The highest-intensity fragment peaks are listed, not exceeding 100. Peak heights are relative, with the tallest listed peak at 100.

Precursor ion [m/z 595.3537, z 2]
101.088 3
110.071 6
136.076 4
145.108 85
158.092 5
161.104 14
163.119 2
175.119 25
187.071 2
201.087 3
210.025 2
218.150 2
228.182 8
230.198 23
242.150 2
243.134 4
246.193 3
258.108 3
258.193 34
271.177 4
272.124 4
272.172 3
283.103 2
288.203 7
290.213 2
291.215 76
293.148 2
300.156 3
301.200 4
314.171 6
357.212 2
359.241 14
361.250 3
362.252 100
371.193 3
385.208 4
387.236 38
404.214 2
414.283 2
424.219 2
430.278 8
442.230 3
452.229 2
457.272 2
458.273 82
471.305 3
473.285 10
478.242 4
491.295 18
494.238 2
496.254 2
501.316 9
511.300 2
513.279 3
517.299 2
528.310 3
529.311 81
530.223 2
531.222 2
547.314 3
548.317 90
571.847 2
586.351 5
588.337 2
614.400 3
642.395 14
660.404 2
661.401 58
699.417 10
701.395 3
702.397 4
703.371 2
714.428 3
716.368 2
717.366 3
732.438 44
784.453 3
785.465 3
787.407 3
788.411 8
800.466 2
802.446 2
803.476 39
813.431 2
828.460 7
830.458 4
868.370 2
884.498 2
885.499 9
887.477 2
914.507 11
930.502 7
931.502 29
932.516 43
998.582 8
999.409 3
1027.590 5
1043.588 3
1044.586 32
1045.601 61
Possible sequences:
* [iTRAQ4plex]-LEAALGEAK[iTRAQ4plex]	firm, 99%
Modified residues: an iTRAQ 4-plex tag on the N-terminus and an iTRAQ 4-plex tag on K9
Molecular formula: C47[13C]6H92N12[15N]2O16
Mass error: -2.5 ppm
Share of listed intensity explained: 72%
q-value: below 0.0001
Observed mass: 1188.693 Da
Order not fixed by the main ion series: none
Annotated peaks:
| m/z | ion |
|---|---|
| 291.215 | y1 |
| 362.252 | y2 |
| 491.295 | y3 |
| 548.317 | y4 |
| 661.401 | y5 |
| 732.438 | y6 |
| 803.476 | y7 |
| 932.516 | y8 |
| 258.193 | b1 |
| 387.236 | b2 |
| 458.273 | b3 |
| 529.311 | b4 |
| 642.395 | b5 |
| 699.417 | b6 |
| 828.460 | b7 |
| 473.285 | y3-18 |
| 714.428 | y6-18 |
| 785.465 | y7-18 |
| 914.507 | y8-18 |
| 511.300 | b4-18 |
| 230.198 | a1 |
| 359.241 | a2 |
| 430.278 | a3 |
| 501.316 | a4 |
| 614.400 | a5 |
| 800.466 | a7 |
| 586.351 | precursor-18(2+) |
| 187.071 | internal-GE |
| 201.087 | internal-EA |
| 242.150 | internal-ALG |
| 258.108 | internal-GEA |
| 272.124 | internal-EAA |
| 300.156 | internal-LGE |
| 371.193 | internal-ALGE |
| 385.208 | internal-EAAL |
| 145.108 | cleaved tag |

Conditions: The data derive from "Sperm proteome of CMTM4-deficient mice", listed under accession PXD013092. The sample comes from Mus musculus. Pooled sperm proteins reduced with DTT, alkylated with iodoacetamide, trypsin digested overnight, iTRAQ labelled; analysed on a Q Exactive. Experimental condition: material: sperm; itraq mix: Cmtm4 knockout and wild type. Digestion enzyme: trypsin. These spectra were measured on Q Exactive.